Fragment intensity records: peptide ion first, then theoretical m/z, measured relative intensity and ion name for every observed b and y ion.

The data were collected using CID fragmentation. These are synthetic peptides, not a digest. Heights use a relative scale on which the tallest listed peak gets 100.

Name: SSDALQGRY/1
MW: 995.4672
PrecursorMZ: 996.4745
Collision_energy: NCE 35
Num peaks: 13
290.0983 1 b3
338.1823 1 y2
361.1354 2 b4
395.2037 1 y3
474.2195 2 b5
523.2623 1 y4
602.2780 2 b6
636.3464 2 y5
659.2995 1 b7
707.3835 100 y6
815.4006 10 b8
822.4105 4 y7
909.4424 1 y8

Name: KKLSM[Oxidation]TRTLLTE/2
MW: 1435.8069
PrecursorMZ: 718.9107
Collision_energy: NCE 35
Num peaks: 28
249.1081 6 y2
257.1972 6 b2
353.2018 2 b6 2+
362.1922 2 y3
370.2813 5 b3
417.2400 1 y7 2+
431.2524 1 b7 2+
457.3133 4 b4
475.2762 1 y4
534.2737 1 y9 2+
538.3182 12 b9 2+
576.3239 3 y5
594.8603 70 b10 2+
604.3487 11 b5
645.3841 71 b11 2+
654.8632 100 y11 2+
705.3964 6 b6
732.4250 7 y6
833.4727 11 y7
861.4975 4 b7
962.5452 4 b8
980.5081 6 y8
1067.5402 29 y9
1075.6293 7 b9
1180.6241 49 y10
1188.7133 8 b10
1289.7610 3 b11
1308.7191 7 y11

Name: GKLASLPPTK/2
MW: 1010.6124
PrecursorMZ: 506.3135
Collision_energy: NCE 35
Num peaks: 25
147.1128 1 y1
186.1237 27 b2
229.1421 1 b5 2+
248.1605 1 y2
278.1787 1 y5 2+
285.6841 1 b6 2+
299.2078 18 b3
334.2105 1 b7 2+
345.2133 6 y3
357.2133 1 y7 2+
370.2449 22 b4
382.7369 1 b8 2+
413.7553 1 y8 2+
433.2607 1 b9 2+
442.2660 89 y4
457.2769 7 b5
477.8028 5 y9 2+
555.3501 15 y5
570.3610 46 b6
642.3821 54 y6
667.4138 4 b7
713.4192 80 y7
764.4665 1 b8
826.5033 100 y8
865.5142 7 b9

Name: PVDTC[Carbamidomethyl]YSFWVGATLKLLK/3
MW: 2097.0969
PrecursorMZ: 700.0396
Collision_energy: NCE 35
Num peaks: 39
197.1284 1 b2
251.1916 1 y4 2+
260.1969 1 y2
312.1554 3 b3
358.2574 1 y6 2+
373.2809 2 y3
393.7760 1 y7 2+
413.2031 2 b4
422.2867 6 y8 2+
471.8210 5 y9 2+
501.3759 2 y4
564.8606 6 y10 2+
573.2337 3 b5
614.4600 3 y5
638.3948 3 y11 2+
681.9108 6 y12 2+
715.5076 4 y6
736.2971 3 b6
763.4425 5 y13 2+
786.5447 4 y7
823.3291 2 b7
843.4578 39 y14 2+
843.5662 39 y8
863.4189 1 b15 2+
893.9816 15 y15 2+
919.9609 3 b16 2+
942.6346 25 y9
951.4951 100 y16 2+
970.3975 9 b8
976.5029 3 b17 2+
1001.0294 17 y17 2+
1128.7140 3 y10
1156.4768 5 b9
1255.5452 1 b10
1275.7823 1 y11
1312.5667 1 b11
1362.8143 1 y12
1383.6038 1 b12
1597.7356 1 b14

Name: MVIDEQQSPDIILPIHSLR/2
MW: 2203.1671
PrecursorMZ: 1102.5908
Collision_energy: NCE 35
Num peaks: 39
344.2002 1 b3
375.2350 4 y3
459.2272 2 b4
512.2939 10 y4
531.3452 1 y9 2+
588.2698 4 b5
625.3780 2 y5
637.3850 2 y11 2+
716.3284 5 b6
722.4308 100 y6
744.9303 1 y13 2+
808.9596 1 y14 2+
835.5148 50 y7
844.3869 6 b7
873.4809 13 y15 2+
915.4769 2 b16 2+
931.4189 21 b8
948.5989 25 y8
987.5364 9 y17 2+
1015.5350 1 b18 2+
1028.4717 2 b9
1037.0706 1 y18 2+
1061.6830 26 y9
1143.4987 4 b10
1176.7100 4 y10
1256.5828 8 b11
1273.7627 73 y11
1360.7947 38 y12
1369.6667 11 b12
1482.7509 9 b13
1488.8533 11 y13
1579.8036 1 b14
1616.9119 5 y14
1692.8877 2 b15
1745.9545 1 y15
1829.9467 5 b16
1860.9814 1 y16
1916.9786 1 b17
1974.0654 1 y17

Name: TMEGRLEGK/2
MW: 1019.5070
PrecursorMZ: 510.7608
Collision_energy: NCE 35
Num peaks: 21
147.1128 1 y1
204.1343 34 y2
233.0954 15 b2
288.1339 1 b5 2+
330.1954 3 y6 2+
333.1768 2 y3
362.1380 5 b3
394.7167 20 y7 2+
409.1973 1 b7 2+
419.1595 1 b4
437.7080 1 b8 2+
446.2609 5 y4
460.2369 24 y8 2+
575.2606 6 b5
602.3621 2 y5
659.3835 36 y6
688.3447 8 b6
788.4261 83 y7
817.3873 100 b7
874.4088 14 b8
919.4666 2 y8

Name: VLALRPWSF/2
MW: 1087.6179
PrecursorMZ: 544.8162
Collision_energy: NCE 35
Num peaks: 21
166.0863 7 y1
213.1598 31 b2
253.1183 8 y2
277.1947 1 b5 2+
284.1969 16 b3
397.2809 7 b4
403.2214 1 y6 2+
418.7607 1 b7 2+
438.7400 6 y7 2+
439.1976 6 y3
462.2767 24 b8 2+
495.2820 5 y8 2+
536.2504 54 y4
553.3820 34 b5
650.4348 1 b6
692.3515 23 y5
805.4355 20 y6
836.5141 13 b7
876.4727 100 y7
923.5461 13 b8
989.5567 4 y8

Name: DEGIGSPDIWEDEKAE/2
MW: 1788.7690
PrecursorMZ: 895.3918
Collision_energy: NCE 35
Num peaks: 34
302.0983 16 b3
347.1925 9 y3
415.1823 15 b4
472.2038 5 b5
476.2351 10 y4
510.2376 1 y8 2+
559.2358 16 b6
591.2620 21 y5
616.2775 3 y10 2+
656.2886 3 b7
659.7935 2 y11 2+
688.3043 17 y12 2+
720.3046 35 y6
744.8463 15 y13 2+
771.3156 5 b8
773.3570 57 y14 2+
786.3466 3 b14 2+
821.8652 42 b15 2+
837.8783 6 y15 2+
884.3996 23 b9
906.3840 59 y7
1019.4680 11 y8
1070.4789 19 b10
1134.4950 4 y9
1199.5215 19 b11
1231.5477 100 y10
1314.5485 9 b12
1318.5797 25 y11
1375.6012 93 y12
1443.5911 15 b13
1488.6853 1 y13
1545.7068 2 y14
1571.6860 6 b14
1642.7231 1 b15

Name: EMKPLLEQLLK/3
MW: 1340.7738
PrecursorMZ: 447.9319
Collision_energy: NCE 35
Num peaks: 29
147.1128 23 y1
187.1441 1 y3 2+
195.0963 1 b3 2+
251.1734 5 y4 2+
260.1969 32 y2
261.0904 6 b2
300.1647 2 b5 2+
315.6947 24 y5 2+
372.2367 30 y6 2+
373.2809 18 y3
389.1853 1 b3
421.2280 3 b7 2+
477.3051 3 y8 2+
485.2573 4 b8 2+
486.2381 1 b4
501.3395 41 y4
541.3526 16 y9 2+
598.3414 7 b10 2+
599.3221 4 b5
606.8729 2 y10 2+
630.3821 100 y5
712.4062 1 b6
743.4662 12 y6
841.4488 1 b7
856.5502 1 y7
953.6030 2 y8
969.5074 1 b8
1081.6980 1 y9
1082.5914 1 b9

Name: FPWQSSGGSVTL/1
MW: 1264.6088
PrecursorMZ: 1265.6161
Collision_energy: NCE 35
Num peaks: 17
419.2500 2 y4
431.2078 4 b3
476.2715 2 y5
533.2930 2 y6
559.2664 40 b4
620.3250 4 y7
646.2984 13 b5
707.3570 15 y8
733.3304 15 b6
790.3519 17 b7
835.4156 12 y9
847.3734 9 b8
934.4053 26 b9
1021.4949 42 y10
1033.4738 92 b10
1118.5476 21 y11
1134.5215 100 b11

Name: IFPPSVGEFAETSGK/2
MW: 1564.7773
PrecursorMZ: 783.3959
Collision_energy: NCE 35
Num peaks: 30
261.1598 1 b2
291.1663 1 y3
358.2125 1 b3
392.2140 1 y4
434.7060 1 y8 2+
455.2653 1 b4
512.7509 1 y10 2+
521.2566 1 y5
542.2973 1 b5
556.2669 1 y11 2+
592.2937 1 y6
641.3657 1 b6
653.3197 100 y13 2+
698.3872 1 b7
726.8539 1 y14 2+
739.3621 1 y7
827.4298 1 b8
868.4047 1 y8
925.4261 1 y9
974.4982 1 b9
1024.4945 1 y10
1045.5353 1 b10
1111.5266 1 y11
1174.5779 1 b11
1208.5793 2 y12
1275.6256 1 b12
1305.6321 3 y13
1362.6576 1 b13
1419.6791 1 b14
1452.7006 1 y14

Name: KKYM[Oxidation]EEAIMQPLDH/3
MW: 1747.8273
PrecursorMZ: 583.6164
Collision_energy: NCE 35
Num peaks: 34
241.1239 3 y4 2+
257.1972 1 b2
271.1037 8 y2
284.1516 2 b4 2+
305.1532 1 y5 2+
370.6734 11 y6 2+
384.1878 7 y3
413.1942 10 b6 2+
420.2605 2 b3
427.2155 6 y7 2+
448.7128 16 b7 2+
481.2405 100 y4
505.2548 72 b8 2+
527.2553 4 y9 2+
567.2960 15 b4
570.7750 49 b9 2+
609.2991 15 y5
634.8043 74 b10 2+
665.2943 5 y11 2+
683.3307 3 b11 2+
696.3385 3 b5
739.8727 5 b12 2+
740.3396 70 y6
797.3862 23 b13 2+
810.8735 23 y13 2+
825.3811 8 b6
853.4236 11 y7
896.4182 13 b7
924.4608 11 y8
1009.5023 17 b8
1053.5034 1 y9
1140.5427 6 b9
1182.5459 1 y10
1268.6013 1 b10

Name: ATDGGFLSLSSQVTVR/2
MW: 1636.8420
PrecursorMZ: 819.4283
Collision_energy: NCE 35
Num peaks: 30
274.1874 7 y2
288.1190 1 b3
345.1405 2 b4
375.2350 30 y3
402.1619 3 b5
445.2587 1 y8 2+
474.3035 23 y4
545.3168 1 y10 2+
549.2303 10 b6
602.3621 18 y5
647.3617 7 y12 2+
662.3144 27 b7
689.3940 53 y6
733.3859 11 y14 2+
749.3464 14 b8
776.4261 93 y7
862.4305 18 b9
889.5101 53 y8
949.4625 14 b10
976.5422 100 y9
1036.4945 7 b11
1089.6262 48 y10
1164.5531 11 b12
1236.6947 8 y11
1263.6216 21 b13
1293.7162 4 y12
1350.7375 3 y13
1364.6692 8 b14
1463.7377 9 b15
1465.7645 4 y14